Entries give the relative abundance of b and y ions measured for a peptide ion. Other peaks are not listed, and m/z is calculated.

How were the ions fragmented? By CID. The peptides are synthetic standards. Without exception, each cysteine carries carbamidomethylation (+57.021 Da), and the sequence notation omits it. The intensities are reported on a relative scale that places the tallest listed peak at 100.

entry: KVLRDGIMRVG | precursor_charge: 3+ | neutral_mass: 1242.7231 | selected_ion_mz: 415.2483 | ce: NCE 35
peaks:
171.131 : 1 <b3++> | 175.108 : 1 <y2> |
228.171 : 1 <b2> | 231.628 : 1 <y4++> |
288.170 : 1 <y5++> | 306.695 : 3 <b5++> |
331.209 : 1 <y3> | 341.255 : 1 <b3> |
374.195 : 1 <y7++> | 391.748 : 2 <b7++> |
452.245 : 2 <y8++> | 457.268 : 1 <b8++> |
462.249 : 8 <y4> | 497.356 : 1 <b4> |
508.787 : 58 <y9++> | 558.321 : 100 <y10++> |
575.333 : 1 <y5> | 584.853 : 1 <b10++> |
612.383 : 1 <b5> | 632.355 : 6 <y6> |
669.404 : 1 <b6> | 747.382 : 1 <y7> |
782.488 : 1 <b7>

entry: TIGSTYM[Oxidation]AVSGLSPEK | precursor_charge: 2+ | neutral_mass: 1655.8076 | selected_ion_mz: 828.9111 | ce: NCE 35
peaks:
272.160 : 3 <b3> | 276.155 : 3 <y2> |
359.193 : 2 <b4> | 373.208 : 58 <y3> |
408.727 : 1 <y8++> | 444.245 : 1 <y9++> |
460.240 : 93 <y4> | 517.763 : 1 <y10++> |
573.324 : 6 <y5> | 599.295 : 5 <y11++> |
623.304 : 3 <b6> | 630.346 : 41 <y6> |
649.818 : 3 <y12++> | 693.334 : 3 <y13++> |
717.378 : 100 <y7> | 721.845 : 50 <y14++> |
770.339 : 5 <b7> | 778.387 : 8 <y15++> |
816.446 : 26 <y8> | 841.376 : 2 <b8> |
887.483 : 39 <y9> | 940.444 : 15 <b9> |
1027.476 : 8 <b10> | 1034.519 : 41 <y10> |
1084.498 : 3 <b11> | 1197.582 : 64 <y11> |
1284.614 : 26 <b13> | 1298.630 : 19 <y12> |
1381.667 : 1 <b14> | 1385.662 : 7 <y13> |
1442.683 : 45 <y14> | 1510.709 : 5 <b15>

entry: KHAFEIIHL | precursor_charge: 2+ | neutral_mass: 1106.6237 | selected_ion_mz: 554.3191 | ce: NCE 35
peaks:
248.168 : 1 <y4++> | 266.161 : 2 <b2> |
269.161 : 8 <y2> | 307.158 : 1 <b5++> |
337.198 : 1 <b3> | 363.700 : 1 <b6++> |
382.245 : 2 <y3> | 420.242 : 1 <b7++> |
484.267 : 1 <b4> | 488.772 : 32 <b8++> |
490.272 : 100 <y8++> | 495.329 : 6 <y4> |
613.309 : 2 <b5> | 624.372 : 1 <y5> |
726.393 : 2 <b6> | 771.440 : 5 <y6> |
839.477 : 7 <b7> | 842.477 : 11 <y7> |
976.536 : 1 <b8> | 979.536 : 7 <y8>

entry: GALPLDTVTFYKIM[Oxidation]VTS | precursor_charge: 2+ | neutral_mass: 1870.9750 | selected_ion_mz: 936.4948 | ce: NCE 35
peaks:
306.166 : 2 <y3> | 339.203 : 1 <b4> |
452.287 : 3 <b5> | 453.201 : 9 <y4> |
553.284 : 1 <y9++> | 566.285 : 7 <y5> |
567.314 : 8 <b6> | 653.342 : 2 <y11++> |
668.361 : 7 <b7> | 694.380 : 54 <y6> |
710.398 : 2 <b13++> | 710.855 : 2 <y12++> |
767.397 : 35 <y13++> | 767.430 : 35 <b8> |
783.915 : 14 <b14++> | 833.450 : 32 <b15++> |
857.444 : 63 <y7> | 868.477 : 22 <b9> |
907.984 : 3 <y16++> | 1004.512 : 40 <y8> |
1015.546 : 27 <b10> | 1105.560 : 100 <y9> |
1178.609 : 44 <b11> | 1204.628 : 18 <y10> |
1305.676 : 19 <y11> | 1306.704 : 23 <b12> |
1419.788 : 26 <b13> | 1420.703 : 30 <y12> |
1533.787 : 2 <y13> | 1566.824 : 17 <b14> |
1630.840 : 6 <y14> | 1665.892 : 4 <b15>

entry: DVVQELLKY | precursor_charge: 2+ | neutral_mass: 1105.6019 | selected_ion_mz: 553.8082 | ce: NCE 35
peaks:
182.081 : 35 <y1> | 215.103 : 7 <b2> |
310.176 : 24 <y2> | 314.171 : 5 <b3> |
397.226 : 1 <y6++> | 423.260 : 5 <y3> |
442.230 : 3 <b4> | 446.761 : 7 <y7++> |
463.271 : 64 <b8++> | 536.344 : 2 <y4> |
571.272 : 4 <b5> | 665.387 : 3 <y5> |
684.356 : 15 <b6> | 793.445 : 8 <y6> |
797.440 : 100 <b7> | 892.514 : 11 <y7> |
925.535 : 90 <b8>